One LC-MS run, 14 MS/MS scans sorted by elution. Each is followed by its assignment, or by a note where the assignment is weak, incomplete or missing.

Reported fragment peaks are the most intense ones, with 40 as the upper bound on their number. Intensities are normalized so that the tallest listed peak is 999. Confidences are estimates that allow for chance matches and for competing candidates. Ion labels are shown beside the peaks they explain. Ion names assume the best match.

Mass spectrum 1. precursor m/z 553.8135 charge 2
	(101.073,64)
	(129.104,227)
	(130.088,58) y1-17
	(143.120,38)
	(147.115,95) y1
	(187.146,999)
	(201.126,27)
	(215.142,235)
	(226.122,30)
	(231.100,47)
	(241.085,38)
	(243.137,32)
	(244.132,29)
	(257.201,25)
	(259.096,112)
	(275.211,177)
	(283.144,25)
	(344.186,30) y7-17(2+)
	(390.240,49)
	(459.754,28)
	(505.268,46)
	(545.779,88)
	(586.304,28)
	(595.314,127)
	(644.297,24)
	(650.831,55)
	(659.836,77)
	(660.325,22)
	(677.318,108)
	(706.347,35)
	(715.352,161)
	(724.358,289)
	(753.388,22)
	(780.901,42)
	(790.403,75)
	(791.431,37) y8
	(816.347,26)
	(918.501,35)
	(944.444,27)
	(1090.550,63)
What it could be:
  TTISGIAQTSK [about even]

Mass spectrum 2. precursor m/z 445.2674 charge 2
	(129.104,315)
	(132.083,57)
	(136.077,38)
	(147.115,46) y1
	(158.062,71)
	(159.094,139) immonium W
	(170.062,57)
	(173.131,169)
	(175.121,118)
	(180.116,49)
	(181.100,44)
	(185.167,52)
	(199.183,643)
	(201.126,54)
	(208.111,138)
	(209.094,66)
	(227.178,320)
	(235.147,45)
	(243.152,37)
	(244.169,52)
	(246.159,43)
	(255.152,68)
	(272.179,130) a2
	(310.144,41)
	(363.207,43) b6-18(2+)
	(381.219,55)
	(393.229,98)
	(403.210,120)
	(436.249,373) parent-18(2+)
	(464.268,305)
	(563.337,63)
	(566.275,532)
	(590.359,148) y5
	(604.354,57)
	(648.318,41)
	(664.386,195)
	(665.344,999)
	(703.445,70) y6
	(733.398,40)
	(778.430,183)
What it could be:
  WLSDLKK [almost certain]

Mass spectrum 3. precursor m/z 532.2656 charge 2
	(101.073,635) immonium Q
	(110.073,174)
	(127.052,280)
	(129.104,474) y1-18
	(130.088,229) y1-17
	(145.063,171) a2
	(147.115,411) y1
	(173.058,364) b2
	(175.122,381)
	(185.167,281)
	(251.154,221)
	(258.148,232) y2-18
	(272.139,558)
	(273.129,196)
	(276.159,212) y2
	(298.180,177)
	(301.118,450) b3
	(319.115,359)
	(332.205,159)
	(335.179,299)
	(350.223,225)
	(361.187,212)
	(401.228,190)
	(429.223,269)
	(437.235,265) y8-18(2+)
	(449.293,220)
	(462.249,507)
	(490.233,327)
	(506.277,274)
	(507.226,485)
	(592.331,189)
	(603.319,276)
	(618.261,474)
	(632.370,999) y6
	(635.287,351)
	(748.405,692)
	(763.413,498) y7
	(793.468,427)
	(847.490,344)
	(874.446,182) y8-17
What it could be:
  GDQMGLSVEK [almost certain]

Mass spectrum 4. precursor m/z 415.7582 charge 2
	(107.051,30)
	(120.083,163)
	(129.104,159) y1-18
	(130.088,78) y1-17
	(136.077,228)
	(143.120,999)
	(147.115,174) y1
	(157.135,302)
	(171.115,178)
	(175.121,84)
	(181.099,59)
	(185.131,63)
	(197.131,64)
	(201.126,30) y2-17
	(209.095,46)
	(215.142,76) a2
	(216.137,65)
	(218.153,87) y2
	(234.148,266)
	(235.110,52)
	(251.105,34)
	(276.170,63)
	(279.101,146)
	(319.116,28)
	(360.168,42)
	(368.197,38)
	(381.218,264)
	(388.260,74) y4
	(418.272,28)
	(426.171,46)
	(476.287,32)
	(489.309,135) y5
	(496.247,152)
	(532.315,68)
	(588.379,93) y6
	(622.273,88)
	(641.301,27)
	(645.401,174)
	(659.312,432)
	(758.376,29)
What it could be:
  ELVTGIAK [highly likely]
Looks chimeric with: AVYDFSK/2 at m/z 415.21, with b2 171.115, y2 234.148, y3 381.218, y4 496.247, y5 659.312, y6 758.376

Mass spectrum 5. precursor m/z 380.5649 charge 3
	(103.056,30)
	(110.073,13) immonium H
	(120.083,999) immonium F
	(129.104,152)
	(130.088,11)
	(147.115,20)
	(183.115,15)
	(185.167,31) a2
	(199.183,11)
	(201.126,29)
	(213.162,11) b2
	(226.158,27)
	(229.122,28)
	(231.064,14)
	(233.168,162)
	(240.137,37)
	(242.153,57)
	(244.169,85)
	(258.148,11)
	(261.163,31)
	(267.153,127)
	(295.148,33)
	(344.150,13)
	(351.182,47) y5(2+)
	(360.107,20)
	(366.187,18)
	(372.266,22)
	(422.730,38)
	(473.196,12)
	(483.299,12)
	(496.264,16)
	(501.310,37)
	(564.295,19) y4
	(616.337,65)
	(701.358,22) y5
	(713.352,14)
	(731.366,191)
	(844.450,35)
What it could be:
  LVLIHQNFR [highly likely]

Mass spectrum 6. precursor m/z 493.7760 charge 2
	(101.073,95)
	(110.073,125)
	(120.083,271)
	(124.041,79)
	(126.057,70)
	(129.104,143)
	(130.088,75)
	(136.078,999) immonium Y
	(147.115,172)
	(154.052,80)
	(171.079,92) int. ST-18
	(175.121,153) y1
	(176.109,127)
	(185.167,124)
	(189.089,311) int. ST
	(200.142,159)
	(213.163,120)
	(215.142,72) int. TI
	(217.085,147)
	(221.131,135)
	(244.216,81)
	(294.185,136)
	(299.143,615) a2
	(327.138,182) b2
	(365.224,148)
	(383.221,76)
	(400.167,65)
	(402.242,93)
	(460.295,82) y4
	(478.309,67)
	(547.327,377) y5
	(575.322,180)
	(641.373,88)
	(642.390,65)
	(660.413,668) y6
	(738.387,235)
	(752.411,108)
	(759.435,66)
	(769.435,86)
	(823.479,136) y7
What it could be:
  YYLSTIAR [almost certain]

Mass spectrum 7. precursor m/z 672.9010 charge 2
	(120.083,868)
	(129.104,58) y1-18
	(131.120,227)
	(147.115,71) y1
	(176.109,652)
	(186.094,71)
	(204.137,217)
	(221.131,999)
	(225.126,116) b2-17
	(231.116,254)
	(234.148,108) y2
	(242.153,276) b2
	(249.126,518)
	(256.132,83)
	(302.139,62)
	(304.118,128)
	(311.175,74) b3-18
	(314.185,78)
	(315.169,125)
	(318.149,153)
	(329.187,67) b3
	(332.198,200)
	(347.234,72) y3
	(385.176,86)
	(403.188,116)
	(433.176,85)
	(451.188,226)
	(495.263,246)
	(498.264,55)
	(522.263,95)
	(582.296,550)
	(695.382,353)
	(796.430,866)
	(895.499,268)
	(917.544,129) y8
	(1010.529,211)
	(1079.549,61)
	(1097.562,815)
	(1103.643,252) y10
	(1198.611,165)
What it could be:
  LQSVTQEVIISK [highly likely]
Looks chimeric with: FTSDVTLSYQGK/2 at m/z 673.34, with y2 204.137, b2 249.126, y3 332.198, b4 451.188, y4 495.263, y5 582.296, y6 695.382, y7 796.430, y8 895.499, y9 1010.529, y10 1097.562, y11 1198.611

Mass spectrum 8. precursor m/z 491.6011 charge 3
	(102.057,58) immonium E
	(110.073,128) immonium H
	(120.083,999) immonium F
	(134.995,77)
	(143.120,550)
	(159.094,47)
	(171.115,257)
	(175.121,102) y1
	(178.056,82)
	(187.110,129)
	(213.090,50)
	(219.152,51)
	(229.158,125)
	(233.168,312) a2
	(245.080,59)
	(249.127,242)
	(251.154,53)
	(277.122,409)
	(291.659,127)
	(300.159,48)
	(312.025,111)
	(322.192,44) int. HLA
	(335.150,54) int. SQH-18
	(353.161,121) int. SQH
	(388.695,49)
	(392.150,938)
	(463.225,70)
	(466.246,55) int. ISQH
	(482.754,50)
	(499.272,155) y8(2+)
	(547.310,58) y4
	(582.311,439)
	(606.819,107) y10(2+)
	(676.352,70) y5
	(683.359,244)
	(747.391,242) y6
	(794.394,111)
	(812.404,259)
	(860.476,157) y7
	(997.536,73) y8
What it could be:
  FISQHLAELQMR [almost certain]

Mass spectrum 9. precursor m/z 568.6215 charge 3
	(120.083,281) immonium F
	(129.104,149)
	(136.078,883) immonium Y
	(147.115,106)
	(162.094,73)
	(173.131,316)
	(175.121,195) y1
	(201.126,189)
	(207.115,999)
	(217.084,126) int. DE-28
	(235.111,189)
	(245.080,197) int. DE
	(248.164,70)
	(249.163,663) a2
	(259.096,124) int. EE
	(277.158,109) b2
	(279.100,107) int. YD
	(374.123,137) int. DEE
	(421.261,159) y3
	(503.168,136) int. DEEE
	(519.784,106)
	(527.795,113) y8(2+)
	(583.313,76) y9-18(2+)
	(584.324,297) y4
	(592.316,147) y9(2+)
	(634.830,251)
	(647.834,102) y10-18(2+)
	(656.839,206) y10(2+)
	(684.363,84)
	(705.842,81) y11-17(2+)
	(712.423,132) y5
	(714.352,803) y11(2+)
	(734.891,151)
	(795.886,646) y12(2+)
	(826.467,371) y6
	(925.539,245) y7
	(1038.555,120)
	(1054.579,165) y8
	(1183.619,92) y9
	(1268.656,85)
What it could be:
  IYDEEEVNKYFVR [almost certain]

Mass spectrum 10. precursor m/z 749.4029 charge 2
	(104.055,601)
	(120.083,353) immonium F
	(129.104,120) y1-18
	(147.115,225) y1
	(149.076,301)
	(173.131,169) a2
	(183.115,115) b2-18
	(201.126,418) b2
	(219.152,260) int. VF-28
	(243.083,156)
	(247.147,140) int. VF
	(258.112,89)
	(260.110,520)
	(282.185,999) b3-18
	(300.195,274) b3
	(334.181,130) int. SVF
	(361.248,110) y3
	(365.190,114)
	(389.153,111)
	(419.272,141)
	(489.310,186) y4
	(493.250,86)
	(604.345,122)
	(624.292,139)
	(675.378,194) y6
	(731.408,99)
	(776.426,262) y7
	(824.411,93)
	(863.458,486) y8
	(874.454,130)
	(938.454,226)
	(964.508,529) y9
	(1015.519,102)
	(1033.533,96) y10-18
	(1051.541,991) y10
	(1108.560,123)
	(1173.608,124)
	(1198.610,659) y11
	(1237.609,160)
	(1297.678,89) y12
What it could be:
  LSVFSTSTADQTIK [almost certain]
Looks chimeric with: MQEGINSLMQM(ox)AK/2 at m/z 748.86, with b2 260.110, y3 365.190, b3 389.153, y4 493.250, y5 624.292, y7 824.411, y8 938.454, y10 1108.560, y11 1237.609

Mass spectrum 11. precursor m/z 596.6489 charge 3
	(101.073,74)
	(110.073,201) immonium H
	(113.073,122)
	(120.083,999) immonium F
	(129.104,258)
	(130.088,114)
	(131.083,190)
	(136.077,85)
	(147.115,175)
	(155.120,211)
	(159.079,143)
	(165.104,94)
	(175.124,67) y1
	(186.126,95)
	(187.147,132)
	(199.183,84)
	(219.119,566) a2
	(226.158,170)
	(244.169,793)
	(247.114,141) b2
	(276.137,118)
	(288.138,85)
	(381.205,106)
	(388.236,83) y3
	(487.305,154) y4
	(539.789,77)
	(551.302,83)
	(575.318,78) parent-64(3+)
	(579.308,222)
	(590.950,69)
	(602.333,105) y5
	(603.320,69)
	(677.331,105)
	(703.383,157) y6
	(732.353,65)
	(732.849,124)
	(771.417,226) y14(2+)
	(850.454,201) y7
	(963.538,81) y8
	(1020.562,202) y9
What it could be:
  M(ox)VGVVEHGLFTDVVNR [almost certain]

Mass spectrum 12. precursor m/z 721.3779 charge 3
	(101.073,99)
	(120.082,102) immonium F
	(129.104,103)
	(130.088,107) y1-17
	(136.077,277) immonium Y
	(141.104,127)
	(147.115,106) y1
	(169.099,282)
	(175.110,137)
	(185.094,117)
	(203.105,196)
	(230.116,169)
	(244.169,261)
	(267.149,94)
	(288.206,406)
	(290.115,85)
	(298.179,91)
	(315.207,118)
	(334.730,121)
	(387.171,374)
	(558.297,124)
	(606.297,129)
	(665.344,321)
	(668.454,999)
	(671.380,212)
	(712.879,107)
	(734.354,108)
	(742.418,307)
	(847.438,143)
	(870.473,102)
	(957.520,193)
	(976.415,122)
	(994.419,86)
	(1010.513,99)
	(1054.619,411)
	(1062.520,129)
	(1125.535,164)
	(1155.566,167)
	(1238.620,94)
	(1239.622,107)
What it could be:
  IDIDTPFQWEIPHLYFK [about even]
  AGSRYGIPFAMSLRASYGEK isolated at M+1 [less likely]
Different peptides fit this precursor.

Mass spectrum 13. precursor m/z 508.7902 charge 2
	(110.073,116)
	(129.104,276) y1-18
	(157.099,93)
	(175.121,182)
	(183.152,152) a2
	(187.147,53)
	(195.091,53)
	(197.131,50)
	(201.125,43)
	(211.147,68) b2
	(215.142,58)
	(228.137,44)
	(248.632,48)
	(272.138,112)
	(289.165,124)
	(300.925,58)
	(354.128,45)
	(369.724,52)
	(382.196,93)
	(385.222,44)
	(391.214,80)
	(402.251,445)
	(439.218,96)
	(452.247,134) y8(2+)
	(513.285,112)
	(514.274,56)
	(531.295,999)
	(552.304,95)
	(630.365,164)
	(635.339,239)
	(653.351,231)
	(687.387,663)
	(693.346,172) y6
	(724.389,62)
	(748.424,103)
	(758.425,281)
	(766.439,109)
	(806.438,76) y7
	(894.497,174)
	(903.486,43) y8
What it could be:
  LPIAGTWMK [about even]
  LPLAGTWMK [about even]
These differ only by I and L, which have the same mass.
Looks chimeric with: LMHGLTLAGVELNR/3 at m/z 508.62, with y1 175.121, y2 289.165, b3 382.196, y3 402.251, b4 439.218, y4 531.295, b5 552.304, y5 630.365, b6 653.351, y6 687.387, y7 758.425, b7 766.439, b9 894.497

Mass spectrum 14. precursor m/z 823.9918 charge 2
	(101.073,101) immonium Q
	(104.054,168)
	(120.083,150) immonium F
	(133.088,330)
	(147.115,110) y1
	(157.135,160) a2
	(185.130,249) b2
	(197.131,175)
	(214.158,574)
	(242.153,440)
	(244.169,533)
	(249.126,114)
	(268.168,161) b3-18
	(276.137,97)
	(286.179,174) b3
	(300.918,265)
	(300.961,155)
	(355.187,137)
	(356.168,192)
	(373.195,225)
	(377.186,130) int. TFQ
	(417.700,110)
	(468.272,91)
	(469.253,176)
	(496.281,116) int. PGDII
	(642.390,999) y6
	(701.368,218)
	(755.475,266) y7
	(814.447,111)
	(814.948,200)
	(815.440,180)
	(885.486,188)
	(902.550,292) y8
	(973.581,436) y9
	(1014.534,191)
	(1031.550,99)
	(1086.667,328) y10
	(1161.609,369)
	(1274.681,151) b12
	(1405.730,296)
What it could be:
  ALTFQLAFIPGDIIK [almost certain]
Looks chimeric with: QIMIFEALGWDVPK/2 at m/z 823.94, with b2 242.153, y2 244.169, b3 373.195, y6 701.368, y9 1014.534, y10 1161.609, y12 1405.730

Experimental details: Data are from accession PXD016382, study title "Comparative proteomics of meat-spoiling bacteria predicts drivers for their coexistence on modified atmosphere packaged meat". Sample details: material: bacterial cells; medium: meat simulation medium; time: exponential growth phase. Proteolysis was carried out with trypsin. Acquisition details: instrument Q Exactive HF-X, fragmentation HCD.